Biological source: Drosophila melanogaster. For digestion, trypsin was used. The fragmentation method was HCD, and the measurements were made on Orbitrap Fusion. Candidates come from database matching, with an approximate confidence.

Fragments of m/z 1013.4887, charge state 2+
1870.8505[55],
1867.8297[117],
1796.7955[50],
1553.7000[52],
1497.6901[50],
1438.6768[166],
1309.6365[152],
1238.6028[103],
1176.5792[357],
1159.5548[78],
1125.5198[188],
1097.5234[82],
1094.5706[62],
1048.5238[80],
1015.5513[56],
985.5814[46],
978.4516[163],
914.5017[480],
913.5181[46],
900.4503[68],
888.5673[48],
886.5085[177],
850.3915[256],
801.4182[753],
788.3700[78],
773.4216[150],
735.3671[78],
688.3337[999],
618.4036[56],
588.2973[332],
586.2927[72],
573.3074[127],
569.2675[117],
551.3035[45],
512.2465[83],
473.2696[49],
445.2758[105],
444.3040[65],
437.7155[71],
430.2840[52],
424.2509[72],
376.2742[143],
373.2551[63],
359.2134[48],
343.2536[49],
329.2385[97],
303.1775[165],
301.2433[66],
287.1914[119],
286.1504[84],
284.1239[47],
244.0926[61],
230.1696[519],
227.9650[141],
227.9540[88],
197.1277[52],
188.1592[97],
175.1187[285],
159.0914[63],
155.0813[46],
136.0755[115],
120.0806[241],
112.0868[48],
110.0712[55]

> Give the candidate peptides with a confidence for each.
  [TMT6plex]-GWDFDQFLAMGPEQR [almost certain]

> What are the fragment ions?
ion	m/z
R-NH3 immonium	112.0868
F immonium	120.0806
W immonium	159.0914
y1	175.1187
tag ion	230.1696
GPE internal	284.1239
y2-NH3	286.1504
b1	287.1914
y2	303.1775
a2	445.2758
b2	473.2696
y4-NH3	512.2465
y5-NH3	569.2675
y5	586.2927
b3	588.2973
b4	735.3671
y7	788.3700
b5	850.3915
b6	978.4516
y9	1048.5238
a7	1097.5234
b7	1125.5198
y10-NH3	1159.5548
y10	1176.5792
b8	1238.6028
b9	1309.6365
y12	1438.6768
b11	1497.6901
y13	1553.7000

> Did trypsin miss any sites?
It has none.

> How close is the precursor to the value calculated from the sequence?
By calculation the m/z is 1013.4881, which means an error of +0.5 ppm.

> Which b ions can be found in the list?
b1, b2, b3, b4, b5, b6, b7, b8, b9 and b11.